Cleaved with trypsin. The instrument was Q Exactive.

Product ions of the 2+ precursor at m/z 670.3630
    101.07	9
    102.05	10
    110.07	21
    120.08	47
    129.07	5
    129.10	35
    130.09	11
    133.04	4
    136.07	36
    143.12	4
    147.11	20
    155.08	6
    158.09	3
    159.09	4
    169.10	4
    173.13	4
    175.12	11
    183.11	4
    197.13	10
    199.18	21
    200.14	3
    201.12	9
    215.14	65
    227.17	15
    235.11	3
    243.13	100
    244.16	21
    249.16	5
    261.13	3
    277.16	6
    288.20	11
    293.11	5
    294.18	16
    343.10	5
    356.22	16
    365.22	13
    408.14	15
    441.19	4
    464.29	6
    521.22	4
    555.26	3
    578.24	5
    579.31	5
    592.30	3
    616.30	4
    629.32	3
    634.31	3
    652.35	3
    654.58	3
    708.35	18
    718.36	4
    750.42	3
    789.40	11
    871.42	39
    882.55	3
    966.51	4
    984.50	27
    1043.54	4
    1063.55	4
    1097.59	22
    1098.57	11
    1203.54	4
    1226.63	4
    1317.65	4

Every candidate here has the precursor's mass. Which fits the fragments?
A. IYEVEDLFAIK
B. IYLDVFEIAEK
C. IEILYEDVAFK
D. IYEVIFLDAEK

IEILYEDVAFK, labeled C. Matched fragment ions of the b and y series: 5 for A, 4 for B, 12 for C and 4 for D.

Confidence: high, 99%
Fragment assignments:
- imm E, 102.05
- imm F, 120.08
- y1-H2O, 129.10
- y1-NH3, 130.09
- imm Y, 136.07
- y1, 147.11
- int IL-CO, 199.18
- a2, 215.14
- int IL, 227.17
- b2, 243.13
- y2-NH3, 277.16
- int YE, 293.11
- y2, 294.18
- b3, 356.22
- y3, 365.22
- int YED, 408.14
- y4, 464.29
- int LYED, 521.22
- y5, 579.31
- y6, 708.35
- y7, 871.42
- y8, 984.50
- y9, 1097.59
- y10, 1226.63